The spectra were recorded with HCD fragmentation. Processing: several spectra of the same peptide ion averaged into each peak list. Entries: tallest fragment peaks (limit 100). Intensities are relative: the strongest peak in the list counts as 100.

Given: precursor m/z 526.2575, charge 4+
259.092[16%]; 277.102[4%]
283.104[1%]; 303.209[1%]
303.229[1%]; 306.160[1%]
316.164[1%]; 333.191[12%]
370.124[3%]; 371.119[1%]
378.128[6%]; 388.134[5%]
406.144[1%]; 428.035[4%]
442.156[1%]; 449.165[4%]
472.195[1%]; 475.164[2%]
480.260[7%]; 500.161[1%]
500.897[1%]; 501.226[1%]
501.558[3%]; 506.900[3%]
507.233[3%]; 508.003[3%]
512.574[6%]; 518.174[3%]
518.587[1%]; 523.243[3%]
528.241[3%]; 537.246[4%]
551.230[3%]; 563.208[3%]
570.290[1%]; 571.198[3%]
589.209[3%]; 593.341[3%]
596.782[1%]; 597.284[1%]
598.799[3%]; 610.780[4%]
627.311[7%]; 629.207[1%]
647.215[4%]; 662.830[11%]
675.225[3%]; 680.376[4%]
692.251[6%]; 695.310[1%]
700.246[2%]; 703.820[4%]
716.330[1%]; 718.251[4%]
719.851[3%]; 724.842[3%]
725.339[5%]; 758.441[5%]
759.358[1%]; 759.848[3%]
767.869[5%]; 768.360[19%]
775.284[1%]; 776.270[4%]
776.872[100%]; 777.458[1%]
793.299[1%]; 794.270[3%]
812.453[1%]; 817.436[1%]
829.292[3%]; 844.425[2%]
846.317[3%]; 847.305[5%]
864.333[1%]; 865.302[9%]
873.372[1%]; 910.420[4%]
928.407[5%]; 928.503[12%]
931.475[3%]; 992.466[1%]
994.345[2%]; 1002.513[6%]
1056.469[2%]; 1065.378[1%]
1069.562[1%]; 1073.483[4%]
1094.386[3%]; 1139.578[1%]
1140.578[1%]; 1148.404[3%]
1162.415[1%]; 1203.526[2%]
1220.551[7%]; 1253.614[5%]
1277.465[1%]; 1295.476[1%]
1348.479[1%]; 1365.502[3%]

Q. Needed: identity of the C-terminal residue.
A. K, that is, lysine.

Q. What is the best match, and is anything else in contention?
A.
1. T(ph)VLRNNAGGHANHSLFWK: very high, 99%

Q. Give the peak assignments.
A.
- y2-NH3+, 316.164
- y2+, 333.191
- y3+, 480.260
- y9++, 570.290
- y4+, 593.341
- y10++, 598.799
- y11++, 627.311
- y12++, 662.830
- y5+, 680.376
- y13++, 719.851
- y14-H2O++, 767.869
- y14-NH3++, 768.360
- y14++, 776.872
- y6+, 817.436
- y7+, 931.475
- y8+, 1002.513
- y9+, 1139.578
- y9+ iso1, 1140.578
- y11+, 1253.614

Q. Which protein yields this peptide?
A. Superoxide dismutase [Mn] (sodA, P00448), residues 70 to 87.